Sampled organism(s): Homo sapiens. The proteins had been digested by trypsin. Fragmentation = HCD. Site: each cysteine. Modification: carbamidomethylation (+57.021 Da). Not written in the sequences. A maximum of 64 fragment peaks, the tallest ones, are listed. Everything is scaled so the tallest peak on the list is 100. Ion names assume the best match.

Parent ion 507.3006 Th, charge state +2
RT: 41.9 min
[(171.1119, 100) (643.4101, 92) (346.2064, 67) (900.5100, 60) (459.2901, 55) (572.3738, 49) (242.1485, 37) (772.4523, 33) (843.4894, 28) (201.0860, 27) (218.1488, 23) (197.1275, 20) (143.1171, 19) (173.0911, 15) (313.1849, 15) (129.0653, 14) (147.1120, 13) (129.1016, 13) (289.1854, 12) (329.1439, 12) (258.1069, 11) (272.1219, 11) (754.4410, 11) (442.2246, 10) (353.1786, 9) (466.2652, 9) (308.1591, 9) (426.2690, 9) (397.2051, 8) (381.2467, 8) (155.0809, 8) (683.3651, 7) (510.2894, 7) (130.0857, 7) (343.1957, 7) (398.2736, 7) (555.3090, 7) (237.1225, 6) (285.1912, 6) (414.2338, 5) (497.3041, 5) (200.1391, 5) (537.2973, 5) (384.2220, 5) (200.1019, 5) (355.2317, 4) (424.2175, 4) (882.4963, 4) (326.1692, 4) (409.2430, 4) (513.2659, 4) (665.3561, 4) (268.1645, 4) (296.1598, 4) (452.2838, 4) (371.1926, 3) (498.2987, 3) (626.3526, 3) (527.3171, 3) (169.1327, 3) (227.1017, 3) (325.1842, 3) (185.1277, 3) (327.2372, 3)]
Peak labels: 147.1120 [y1 +K], 218.1488 [y2 +A], 289.1854 [y3 +A], 346.2064 [y4 +G], 459.2901 [y5 +L], 572.3738 [y6 +L], 643.4101 [y7 +A], 772.4523 [y8 +Q[Deamidated]], 843.4894 [y9 +A], 900.5100 [y10 +G], 171.1119 [b2 +LG], 242.1485 [b3 +A], 371.1926 [b4 +Q[Deamidated]], 442.2246 [b5 +A], 555.3090 [b6 +L], 129.1016 [y1-H2O], 130.0857 [y1-NH3], 200.1391 [y2-H2O], 353.1786 [b4-H2O], 424.2175 [b5-H2O], 537.2973 [b6-H2O], 143.1171 [a2], 343.1957 [a4], 414.2338 [a5], 527.3171 [a6], 498.2987 [prec-H2O++], 129.0653 [int. GA], 173.0911 [int. AQ[Deamidated]-CO], 185.1277 [int. AL], 200.1019 [int. GAA], 201.0860 [int. AQ[Deamidated]], 258.1069 [int. GAQ[Deamidated]], 272.1219 [int. AQ[Deamidated]A], 313.1849 [int. LGAA], 329.1439 [int. GAQ[Deamidated]A], 355.2317 [int. ALLG]
Interpretation: LGAQ[Deamidated]ALLGAAK (0.99)
Modifications: deamidation on Q4; Chemical formula: C45H80N12O14; Calculated monoisotopic mass: 1012.5917 Da; Mass error: -5.0 ppm; Share of listed intensity explained: 82%; Backbone bonds with an ion: 10 of 10; Neutral mass: 1012.587 Da